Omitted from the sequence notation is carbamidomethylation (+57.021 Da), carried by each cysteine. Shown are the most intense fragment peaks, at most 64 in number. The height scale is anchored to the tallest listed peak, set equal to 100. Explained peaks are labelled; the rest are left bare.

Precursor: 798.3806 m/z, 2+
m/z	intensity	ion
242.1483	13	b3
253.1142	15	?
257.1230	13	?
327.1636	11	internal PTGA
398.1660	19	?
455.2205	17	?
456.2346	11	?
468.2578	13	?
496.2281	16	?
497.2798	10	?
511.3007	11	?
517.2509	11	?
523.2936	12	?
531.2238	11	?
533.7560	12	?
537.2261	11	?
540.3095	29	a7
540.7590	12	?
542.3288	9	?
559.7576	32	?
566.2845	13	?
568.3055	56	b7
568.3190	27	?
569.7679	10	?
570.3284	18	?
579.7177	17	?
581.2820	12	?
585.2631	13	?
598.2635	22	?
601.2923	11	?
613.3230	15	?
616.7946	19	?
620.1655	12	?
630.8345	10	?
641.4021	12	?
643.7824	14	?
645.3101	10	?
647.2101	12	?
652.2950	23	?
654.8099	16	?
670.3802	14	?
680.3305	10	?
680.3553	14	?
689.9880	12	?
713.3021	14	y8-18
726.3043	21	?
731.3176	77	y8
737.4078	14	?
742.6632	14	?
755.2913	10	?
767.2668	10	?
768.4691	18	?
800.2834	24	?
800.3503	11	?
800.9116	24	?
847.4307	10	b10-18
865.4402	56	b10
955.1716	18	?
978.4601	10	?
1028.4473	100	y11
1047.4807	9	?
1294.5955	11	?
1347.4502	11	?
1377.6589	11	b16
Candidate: GALPTGAPAEPAADSAAE, 0.90
Chemical formula: C67H106N18O27 | Calculated mass: 1594.7475 Da | Precursor mass error: -0.5 ppm | Matched intensity: 33% | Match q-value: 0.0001 | Protein match: Glycine--tRNA ligase beta subunit (glyS, A0A0H3C804) | Taxon: Caulobacter vibrioides | Measured neutral mass: 1594.747 Da | Stretches of unproven order: G1-L3, P4-A7, P8-E10, P11-A16, A17-E18

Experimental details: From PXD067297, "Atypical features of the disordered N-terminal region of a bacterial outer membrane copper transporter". The sample was taken from Caulobacter vibrioides NA1000. The sample: strain: NA1000; medium: PYE. The sample was digested using trypsin. Instrument of acquisition: timsTOF Pro.